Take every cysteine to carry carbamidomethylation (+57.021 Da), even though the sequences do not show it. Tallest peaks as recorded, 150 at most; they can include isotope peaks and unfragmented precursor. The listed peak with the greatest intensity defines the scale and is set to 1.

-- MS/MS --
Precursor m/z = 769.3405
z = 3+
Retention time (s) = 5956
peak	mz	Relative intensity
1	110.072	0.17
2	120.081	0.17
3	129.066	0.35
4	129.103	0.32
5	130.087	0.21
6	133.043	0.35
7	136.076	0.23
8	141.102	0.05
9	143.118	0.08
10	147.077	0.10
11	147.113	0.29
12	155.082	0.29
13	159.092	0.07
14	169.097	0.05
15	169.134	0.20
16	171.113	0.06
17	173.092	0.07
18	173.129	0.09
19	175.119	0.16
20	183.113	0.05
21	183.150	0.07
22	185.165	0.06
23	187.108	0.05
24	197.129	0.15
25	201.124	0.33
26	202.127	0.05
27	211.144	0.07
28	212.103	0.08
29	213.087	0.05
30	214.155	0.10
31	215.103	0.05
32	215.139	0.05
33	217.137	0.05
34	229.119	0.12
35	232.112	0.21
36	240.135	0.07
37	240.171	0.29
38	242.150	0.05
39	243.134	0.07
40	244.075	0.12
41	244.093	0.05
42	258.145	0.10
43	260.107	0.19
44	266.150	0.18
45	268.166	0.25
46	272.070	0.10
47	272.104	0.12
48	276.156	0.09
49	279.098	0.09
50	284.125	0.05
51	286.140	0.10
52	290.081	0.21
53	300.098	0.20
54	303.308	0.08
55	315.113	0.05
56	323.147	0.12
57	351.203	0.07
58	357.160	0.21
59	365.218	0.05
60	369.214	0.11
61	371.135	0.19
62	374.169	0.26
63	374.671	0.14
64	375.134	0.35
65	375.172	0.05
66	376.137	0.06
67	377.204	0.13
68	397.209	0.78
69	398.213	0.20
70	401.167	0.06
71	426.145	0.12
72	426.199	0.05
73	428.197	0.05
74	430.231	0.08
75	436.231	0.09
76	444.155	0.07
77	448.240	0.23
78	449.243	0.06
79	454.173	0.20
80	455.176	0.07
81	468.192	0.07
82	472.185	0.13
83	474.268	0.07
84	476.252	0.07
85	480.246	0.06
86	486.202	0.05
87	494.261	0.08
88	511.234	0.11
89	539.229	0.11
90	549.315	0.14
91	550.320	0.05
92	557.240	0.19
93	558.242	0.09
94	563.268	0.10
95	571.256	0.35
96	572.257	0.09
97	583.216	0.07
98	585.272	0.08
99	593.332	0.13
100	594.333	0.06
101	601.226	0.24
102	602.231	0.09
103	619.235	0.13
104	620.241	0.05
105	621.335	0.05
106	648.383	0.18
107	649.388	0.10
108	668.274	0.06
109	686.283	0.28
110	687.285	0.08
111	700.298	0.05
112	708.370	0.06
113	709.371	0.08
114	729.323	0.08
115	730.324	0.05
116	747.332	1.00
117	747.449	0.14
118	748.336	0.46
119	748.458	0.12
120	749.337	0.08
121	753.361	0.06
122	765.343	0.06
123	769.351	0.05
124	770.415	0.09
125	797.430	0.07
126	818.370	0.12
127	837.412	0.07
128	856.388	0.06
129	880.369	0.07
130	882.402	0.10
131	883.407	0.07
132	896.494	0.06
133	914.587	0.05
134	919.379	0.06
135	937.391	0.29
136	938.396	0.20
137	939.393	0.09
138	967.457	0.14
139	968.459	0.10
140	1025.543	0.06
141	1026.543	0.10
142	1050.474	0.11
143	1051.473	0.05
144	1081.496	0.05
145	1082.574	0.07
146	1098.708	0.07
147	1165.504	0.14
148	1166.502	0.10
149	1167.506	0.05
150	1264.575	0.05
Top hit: ECPGIEPVCVDLGDW[Oxidation]DATEK 0.90
Mods: oxidation on W15 | Theoretical neutral mass: 2304.9879 Da | Share of listed intensity explained: 50% | Source protein: Carbonyl reductase [NADPH] 2 (Cbr2, P08074) | Position in protein: 50-69 | Observed mass: 2305.000 Da
Fragment ions: 129.103 is y1-H2O; 130.087 is y1-NH3; 133.043 is immonium C(cam); 147.113 is y1; 159.092 is immonium W; 258.145 is y2-H2O; 268.166 is PGI internal; 272.070 is b2-H2O; 276.156 is y2; 286.140 is DLG internal; 290.081 is b2; 315.113 is CPG internal; 357.160 is PVC internal; 374.169 is y6-H2O++; 374.671 is y6-H2O++ iso1; 375.134 is CVD internal; 375.172 is y6-H2O++ iso2; 376.137 is CVD internal iso1; 377.204 is y3; 397.209 is PGIE internal; 398.213 is PGIE internal iso1; 401.167 is DLGD internal; 426.145 is b4-H2O; 428.197 is CPGI internal; 430.231 is y4-H2O; 444.155 is b4; 448.240 is y4; 449.243 is y4 iso1; 486.202 is EPVC internal; 494.261 is PGIEP internal; 539.229 is b5-H2O; 557.240 is b5; 558.242 is b5 iso1; 563.268 is y5; 571.256 is PVCVD internal; 572.257 is PVCVD internal iso1; 593.332 is PGIEPV internal; 594.333 is PGIEPV internal iso1; 668.274 is b6-H2O; 686.283 is b6; 687.285 is b6 iso1; 747.332 is y6-H2O; 748.336 is y6-H2O iso1; 749.337 is y6-H2O iso2; 765.343 is y6; 880.369 is y7; 882.402 is b8; 883.407 is b8 iso1; 919.379 is y8-H2O; 937.391 is y8; 938.396 is y8 iso1; 939.393 is y8 iso2; 1050.474 is y9; 1051.473 is y9 iso1; 1165.504 is y10; 1166.502 is y10 iso1; 1167.506 is y10 iso2; 1264.575 is y11

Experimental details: The sample is from Mus musculus. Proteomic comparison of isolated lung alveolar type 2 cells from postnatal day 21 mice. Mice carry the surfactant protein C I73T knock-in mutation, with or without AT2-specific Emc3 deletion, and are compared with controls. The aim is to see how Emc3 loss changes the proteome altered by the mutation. AT2 cells isolated, proteins extracted by MPLEx, reduced, alkylated, trypsin digested, C18 desalted; nanoLC (70 cm C18) on Q Exactive HF-X, data-dependent HCD, label-free. Conditions of this sample: strain: C57BL/6J; material: isolated lung alveolar type 2 cells; genotype: Sftpc I73T knock-in with Emc3 deletion in AT2 cells (I73T/CreERT;Emc3 flox/flox). Protease: trypsin. Ions fragmented via HCD.